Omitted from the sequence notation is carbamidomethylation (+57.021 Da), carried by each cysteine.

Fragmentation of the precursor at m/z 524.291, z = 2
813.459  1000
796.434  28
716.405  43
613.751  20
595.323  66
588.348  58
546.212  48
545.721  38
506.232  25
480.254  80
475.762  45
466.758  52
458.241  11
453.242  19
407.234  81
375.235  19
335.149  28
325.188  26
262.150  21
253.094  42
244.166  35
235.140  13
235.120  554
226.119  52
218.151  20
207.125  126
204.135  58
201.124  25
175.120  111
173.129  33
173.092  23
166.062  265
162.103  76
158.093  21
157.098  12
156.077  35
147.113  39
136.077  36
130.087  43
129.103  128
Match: PHPQVQSVR
Chance of being right: 99%
Mods: none
Elemental formula: C45H74N16O13
Bonds covered: 5 of 8
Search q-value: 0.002
Peak labels:
158.093  y1-NH3
175.120  y1
207.125  a2
226.119  int. PQ
235.120  b2
325.188  int. PQV
407.234  y7^2
466.758  y8-H2O^2
475.762  y8^2
588.348  y5
716.405  y6
796.434  y7-NH3
813.459  y7

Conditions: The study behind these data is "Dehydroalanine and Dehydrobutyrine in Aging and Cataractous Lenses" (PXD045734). Taxon: Homo sapiens. The sample: material: lens fiber cells; extract: urea-insoluble fraction; lens region: inner nucleus. Protease: trypsin. MS2 spectra: HCD, acquired on Q Exactive.